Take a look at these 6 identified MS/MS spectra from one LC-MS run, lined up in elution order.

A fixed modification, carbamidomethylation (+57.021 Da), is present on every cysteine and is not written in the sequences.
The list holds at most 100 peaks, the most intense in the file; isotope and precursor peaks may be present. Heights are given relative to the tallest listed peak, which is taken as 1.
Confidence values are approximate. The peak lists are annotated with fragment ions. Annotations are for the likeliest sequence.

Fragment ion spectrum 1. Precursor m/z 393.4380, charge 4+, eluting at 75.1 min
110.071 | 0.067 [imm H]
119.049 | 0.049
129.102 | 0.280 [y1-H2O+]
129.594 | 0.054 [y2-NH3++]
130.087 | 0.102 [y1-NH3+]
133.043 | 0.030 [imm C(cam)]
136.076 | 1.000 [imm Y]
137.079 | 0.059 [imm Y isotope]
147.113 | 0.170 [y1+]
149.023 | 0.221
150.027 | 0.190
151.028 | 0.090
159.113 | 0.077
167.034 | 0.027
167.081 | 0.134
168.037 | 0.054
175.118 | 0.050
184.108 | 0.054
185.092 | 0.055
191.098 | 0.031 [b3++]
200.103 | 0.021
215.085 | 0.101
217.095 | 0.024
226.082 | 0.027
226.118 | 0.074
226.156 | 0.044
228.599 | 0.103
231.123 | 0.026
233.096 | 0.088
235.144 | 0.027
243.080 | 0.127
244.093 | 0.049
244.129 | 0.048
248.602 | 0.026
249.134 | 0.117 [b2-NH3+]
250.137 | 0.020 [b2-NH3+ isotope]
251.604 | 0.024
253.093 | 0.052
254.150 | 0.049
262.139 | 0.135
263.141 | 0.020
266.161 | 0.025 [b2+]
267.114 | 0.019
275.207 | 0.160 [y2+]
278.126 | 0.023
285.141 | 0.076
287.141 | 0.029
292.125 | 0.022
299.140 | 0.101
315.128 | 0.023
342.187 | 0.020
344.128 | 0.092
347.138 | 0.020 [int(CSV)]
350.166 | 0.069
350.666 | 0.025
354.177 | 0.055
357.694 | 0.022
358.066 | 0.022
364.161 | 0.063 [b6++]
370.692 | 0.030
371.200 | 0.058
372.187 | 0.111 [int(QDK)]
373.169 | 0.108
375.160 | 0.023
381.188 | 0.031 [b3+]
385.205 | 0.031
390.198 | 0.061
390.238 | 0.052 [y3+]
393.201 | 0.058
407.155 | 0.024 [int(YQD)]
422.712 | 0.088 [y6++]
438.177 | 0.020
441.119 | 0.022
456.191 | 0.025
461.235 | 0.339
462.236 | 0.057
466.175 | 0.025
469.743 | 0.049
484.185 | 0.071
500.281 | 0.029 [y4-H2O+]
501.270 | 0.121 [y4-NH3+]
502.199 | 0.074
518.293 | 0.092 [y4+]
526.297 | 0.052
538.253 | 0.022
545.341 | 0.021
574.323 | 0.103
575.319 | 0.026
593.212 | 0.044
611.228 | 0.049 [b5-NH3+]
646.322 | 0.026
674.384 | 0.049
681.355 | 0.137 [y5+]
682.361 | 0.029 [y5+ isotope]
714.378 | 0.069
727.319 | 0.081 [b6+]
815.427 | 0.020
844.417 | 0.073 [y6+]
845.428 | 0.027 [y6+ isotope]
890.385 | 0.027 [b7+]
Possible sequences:
  KHDCSVYYQDKK [0.99]
Chemical formula: C68H103N19O22S; Mass error: -1.1 ppm; Explained intensity: 43%

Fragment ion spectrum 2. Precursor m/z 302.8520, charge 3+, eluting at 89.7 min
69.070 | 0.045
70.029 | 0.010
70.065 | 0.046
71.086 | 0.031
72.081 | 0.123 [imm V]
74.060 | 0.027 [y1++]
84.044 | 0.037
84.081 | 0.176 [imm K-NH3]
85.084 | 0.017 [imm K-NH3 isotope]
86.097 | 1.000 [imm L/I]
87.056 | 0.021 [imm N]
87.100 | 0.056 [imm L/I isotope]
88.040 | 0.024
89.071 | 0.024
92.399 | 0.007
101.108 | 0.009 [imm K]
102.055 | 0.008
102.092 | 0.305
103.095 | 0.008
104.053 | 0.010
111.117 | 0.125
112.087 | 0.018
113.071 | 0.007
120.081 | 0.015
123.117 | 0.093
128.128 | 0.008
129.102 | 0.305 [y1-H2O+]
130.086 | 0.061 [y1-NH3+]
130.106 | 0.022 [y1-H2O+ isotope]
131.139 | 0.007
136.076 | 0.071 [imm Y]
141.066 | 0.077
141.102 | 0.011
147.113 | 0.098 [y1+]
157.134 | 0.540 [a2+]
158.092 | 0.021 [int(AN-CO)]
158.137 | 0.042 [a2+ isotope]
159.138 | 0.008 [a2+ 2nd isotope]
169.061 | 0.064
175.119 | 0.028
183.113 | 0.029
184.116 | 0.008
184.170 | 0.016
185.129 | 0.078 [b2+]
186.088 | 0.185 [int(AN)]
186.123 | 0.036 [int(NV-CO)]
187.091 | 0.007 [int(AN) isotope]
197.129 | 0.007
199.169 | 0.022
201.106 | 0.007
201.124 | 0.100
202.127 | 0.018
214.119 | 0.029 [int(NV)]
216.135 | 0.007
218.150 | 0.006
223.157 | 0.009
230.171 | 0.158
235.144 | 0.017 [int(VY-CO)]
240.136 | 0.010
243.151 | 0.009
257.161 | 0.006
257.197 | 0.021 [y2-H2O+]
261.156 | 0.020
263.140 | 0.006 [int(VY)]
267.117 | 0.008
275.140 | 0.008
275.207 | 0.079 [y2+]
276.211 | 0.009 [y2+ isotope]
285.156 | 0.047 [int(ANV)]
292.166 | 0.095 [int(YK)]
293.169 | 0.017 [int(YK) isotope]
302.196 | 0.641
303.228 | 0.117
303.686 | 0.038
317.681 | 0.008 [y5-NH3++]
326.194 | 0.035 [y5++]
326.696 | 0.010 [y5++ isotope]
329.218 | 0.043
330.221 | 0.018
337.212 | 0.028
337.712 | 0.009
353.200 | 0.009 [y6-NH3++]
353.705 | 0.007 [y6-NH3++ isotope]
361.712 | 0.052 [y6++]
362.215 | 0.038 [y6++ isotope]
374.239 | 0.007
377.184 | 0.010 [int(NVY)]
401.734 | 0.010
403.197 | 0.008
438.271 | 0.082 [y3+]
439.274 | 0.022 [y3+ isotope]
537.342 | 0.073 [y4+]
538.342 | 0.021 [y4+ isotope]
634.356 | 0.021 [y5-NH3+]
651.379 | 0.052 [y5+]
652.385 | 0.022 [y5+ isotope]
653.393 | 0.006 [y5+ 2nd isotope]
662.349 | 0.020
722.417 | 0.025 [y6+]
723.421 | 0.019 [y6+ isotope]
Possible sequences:
  AIANVYKK [0.99]
Chemical formula: C42H71N11O11; Mass error: +0.8 ppm; Explained intensity: 61%

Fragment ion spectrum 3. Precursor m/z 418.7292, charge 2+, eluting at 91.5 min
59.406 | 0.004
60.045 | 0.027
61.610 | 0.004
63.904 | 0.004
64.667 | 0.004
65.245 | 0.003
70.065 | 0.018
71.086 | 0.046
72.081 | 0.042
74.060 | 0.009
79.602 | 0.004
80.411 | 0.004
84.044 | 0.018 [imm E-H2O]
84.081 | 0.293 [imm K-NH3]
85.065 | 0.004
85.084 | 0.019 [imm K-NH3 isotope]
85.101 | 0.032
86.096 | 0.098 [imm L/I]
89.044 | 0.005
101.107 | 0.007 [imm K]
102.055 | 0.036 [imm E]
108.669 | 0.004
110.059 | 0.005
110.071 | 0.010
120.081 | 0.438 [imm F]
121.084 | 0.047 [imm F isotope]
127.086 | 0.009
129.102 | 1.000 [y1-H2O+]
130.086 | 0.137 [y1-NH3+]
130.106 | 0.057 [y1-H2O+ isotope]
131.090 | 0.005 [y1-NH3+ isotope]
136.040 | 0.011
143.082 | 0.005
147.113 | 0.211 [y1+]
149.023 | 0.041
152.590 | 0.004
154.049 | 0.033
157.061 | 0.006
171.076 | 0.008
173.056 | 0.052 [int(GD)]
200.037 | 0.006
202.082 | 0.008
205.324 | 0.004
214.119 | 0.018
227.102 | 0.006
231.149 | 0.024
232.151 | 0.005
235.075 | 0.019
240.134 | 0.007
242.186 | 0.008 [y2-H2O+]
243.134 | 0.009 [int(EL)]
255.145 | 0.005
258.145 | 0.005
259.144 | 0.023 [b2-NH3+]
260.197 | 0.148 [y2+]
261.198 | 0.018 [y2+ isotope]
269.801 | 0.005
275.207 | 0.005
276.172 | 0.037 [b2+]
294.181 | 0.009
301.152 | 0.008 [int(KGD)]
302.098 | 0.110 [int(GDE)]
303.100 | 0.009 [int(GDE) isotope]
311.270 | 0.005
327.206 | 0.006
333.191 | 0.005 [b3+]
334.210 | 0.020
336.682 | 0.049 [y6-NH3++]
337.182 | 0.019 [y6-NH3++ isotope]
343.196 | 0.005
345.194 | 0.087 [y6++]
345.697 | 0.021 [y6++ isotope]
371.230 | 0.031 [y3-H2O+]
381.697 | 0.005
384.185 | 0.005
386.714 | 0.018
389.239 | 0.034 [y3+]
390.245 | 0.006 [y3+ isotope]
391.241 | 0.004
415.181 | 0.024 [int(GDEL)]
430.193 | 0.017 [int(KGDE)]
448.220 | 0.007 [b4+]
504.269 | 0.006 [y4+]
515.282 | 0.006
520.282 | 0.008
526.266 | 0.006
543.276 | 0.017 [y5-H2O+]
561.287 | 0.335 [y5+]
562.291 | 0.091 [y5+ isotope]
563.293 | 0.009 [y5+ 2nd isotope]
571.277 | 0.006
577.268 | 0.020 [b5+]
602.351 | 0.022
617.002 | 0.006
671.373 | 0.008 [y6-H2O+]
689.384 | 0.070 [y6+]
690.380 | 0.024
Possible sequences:
  FKGDELK [0.99]
Chemical formula: C38H61N9O12; Mass error: -0.1 ppm; Explained intensity: 86%

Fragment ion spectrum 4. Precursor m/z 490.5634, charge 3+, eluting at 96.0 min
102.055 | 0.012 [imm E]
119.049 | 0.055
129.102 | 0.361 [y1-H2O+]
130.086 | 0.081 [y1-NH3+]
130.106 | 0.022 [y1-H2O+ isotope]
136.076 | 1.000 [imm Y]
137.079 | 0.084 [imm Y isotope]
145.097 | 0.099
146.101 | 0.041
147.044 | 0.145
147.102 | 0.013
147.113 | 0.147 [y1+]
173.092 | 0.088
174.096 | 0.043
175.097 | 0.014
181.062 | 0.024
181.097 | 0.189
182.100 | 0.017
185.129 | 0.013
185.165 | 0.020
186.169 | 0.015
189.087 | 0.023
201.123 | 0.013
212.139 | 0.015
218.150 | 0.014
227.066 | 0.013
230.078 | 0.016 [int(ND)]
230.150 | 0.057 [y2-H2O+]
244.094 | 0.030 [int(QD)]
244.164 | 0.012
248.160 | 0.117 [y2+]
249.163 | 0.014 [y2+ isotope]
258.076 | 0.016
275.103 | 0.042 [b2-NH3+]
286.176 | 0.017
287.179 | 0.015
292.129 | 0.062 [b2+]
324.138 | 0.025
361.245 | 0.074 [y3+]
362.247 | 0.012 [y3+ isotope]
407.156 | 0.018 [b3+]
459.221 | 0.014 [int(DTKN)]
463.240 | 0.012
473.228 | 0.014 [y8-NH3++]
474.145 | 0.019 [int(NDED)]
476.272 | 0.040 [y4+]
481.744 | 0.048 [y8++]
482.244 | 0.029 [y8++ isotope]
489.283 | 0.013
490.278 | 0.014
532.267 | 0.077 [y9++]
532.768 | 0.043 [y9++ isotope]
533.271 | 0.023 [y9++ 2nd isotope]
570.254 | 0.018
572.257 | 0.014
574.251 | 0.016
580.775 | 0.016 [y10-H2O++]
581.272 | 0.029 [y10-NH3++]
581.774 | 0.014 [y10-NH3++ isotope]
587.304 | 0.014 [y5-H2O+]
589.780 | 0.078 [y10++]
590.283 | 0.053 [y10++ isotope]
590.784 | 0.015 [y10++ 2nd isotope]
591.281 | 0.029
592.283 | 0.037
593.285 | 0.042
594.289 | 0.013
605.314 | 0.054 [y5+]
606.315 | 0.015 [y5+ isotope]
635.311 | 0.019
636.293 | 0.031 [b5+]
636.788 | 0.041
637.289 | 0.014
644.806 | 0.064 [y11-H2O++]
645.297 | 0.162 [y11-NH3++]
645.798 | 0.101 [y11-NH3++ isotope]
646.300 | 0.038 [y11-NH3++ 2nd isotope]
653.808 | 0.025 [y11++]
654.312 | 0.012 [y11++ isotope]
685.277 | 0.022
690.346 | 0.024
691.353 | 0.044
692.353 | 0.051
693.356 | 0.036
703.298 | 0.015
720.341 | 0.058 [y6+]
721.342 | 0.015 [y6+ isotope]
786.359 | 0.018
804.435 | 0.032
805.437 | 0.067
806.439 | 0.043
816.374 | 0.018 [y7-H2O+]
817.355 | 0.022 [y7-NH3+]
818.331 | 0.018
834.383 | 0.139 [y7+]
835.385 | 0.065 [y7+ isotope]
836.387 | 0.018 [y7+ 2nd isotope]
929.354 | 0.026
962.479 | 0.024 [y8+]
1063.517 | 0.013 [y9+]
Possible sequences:
  YQDTKNDEDLTK [0.99]
Chemical formula: C61H96N16O26; Mass error: +0.1 ppm; Explained intensity: 69%

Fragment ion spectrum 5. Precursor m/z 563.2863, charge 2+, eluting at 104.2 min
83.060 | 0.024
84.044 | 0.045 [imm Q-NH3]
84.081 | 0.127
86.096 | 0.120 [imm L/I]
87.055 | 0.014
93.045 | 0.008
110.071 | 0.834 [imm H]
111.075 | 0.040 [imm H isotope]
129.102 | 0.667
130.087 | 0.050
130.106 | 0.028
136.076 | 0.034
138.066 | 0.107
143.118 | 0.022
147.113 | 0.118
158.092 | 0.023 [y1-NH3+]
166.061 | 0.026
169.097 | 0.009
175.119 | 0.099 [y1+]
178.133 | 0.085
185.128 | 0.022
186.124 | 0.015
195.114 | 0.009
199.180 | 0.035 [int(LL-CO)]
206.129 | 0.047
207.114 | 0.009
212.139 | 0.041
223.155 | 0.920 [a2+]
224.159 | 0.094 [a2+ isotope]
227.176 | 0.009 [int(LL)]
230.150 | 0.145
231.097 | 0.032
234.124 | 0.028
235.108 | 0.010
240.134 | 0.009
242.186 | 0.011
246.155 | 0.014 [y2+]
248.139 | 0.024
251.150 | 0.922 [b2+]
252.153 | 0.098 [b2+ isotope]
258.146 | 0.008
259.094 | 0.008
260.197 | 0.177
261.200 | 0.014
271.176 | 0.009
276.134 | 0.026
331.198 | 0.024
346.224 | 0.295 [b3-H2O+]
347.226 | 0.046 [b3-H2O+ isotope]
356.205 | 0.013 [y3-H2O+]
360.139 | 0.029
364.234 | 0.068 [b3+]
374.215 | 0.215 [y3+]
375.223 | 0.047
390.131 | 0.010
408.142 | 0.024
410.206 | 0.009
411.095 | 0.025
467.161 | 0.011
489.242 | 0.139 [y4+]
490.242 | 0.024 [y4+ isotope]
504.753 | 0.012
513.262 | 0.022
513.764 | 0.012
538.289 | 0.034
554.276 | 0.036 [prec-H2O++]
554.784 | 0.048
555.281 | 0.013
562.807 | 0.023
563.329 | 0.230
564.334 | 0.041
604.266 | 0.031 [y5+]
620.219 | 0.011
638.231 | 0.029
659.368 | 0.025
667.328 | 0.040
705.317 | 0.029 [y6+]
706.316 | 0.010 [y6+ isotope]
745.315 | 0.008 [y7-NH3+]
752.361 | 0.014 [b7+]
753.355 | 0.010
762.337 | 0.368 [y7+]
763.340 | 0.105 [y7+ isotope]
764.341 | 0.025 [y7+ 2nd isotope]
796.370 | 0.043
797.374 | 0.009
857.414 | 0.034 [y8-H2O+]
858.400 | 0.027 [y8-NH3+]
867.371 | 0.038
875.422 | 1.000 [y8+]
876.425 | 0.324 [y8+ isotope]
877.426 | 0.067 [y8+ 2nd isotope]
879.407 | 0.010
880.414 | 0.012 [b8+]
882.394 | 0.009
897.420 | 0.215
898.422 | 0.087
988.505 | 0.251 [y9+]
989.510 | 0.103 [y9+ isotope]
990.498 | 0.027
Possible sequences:
  HLLGTDDQAR [0.99]
Chemical formula: C46H76N16O17; Mass error: +0.5 ppm; Explained intensity: 67%
Probable co-eluting peptide: TKTEEYDLK/2 at m/z 563.78, with y1+ 147.113, b2+ 230.150, y2+ 260.197, b3+ 331.198, y3+ 375.223, y4+ 538.289, y5+ 667.328, y6+ 796.370, b7+ 867.371, y7+ 897.420

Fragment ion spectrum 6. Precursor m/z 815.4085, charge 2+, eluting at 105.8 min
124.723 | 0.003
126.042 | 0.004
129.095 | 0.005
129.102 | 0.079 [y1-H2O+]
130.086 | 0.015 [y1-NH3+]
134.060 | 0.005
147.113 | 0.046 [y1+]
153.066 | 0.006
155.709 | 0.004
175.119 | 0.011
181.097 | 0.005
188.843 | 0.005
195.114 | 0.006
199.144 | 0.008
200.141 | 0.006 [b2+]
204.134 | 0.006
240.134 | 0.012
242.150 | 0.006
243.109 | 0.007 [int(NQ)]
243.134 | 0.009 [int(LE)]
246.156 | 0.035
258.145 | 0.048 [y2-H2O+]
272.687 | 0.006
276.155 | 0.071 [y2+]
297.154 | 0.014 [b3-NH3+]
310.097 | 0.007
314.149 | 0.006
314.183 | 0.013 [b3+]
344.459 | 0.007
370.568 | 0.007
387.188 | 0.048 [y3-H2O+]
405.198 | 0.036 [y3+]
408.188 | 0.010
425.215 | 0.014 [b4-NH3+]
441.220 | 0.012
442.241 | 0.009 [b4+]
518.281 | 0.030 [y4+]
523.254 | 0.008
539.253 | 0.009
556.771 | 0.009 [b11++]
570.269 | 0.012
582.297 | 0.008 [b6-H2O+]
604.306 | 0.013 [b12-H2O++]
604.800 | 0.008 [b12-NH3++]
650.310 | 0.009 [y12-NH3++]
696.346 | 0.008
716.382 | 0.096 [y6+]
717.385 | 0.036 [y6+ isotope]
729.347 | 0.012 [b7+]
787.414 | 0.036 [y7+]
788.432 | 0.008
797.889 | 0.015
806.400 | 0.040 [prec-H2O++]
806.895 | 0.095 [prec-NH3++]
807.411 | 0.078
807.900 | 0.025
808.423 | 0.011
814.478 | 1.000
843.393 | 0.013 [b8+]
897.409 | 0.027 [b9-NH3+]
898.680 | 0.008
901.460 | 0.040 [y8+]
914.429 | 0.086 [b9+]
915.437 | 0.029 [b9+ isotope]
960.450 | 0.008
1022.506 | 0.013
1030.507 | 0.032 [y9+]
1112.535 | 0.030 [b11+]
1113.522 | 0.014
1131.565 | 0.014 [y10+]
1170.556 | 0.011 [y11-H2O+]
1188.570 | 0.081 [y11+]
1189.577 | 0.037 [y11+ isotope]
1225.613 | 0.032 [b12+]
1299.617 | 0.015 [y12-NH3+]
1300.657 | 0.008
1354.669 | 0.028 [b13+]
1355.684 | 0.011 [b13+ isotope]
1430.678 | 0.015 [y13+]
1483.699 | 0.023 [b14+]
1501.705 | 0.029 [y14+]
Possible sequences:
  KANQGTENAPTLEEK [0.99]
Chemical formula: C67H112N20O27; Mass error: +1.1 ppm; Explained intensity: 49%

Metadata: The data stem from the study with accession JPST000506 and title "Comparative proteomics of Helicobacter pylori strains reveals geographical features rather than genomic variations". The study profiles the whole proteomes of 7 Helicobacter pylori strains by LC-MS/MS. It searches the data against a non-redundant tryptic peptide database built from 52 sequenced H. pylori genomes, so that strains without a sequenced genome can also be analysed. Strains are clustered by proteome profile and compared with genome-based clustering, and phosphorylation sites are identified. Sample details: organism: Helicobacter pylori. For digestion, trypsin was used.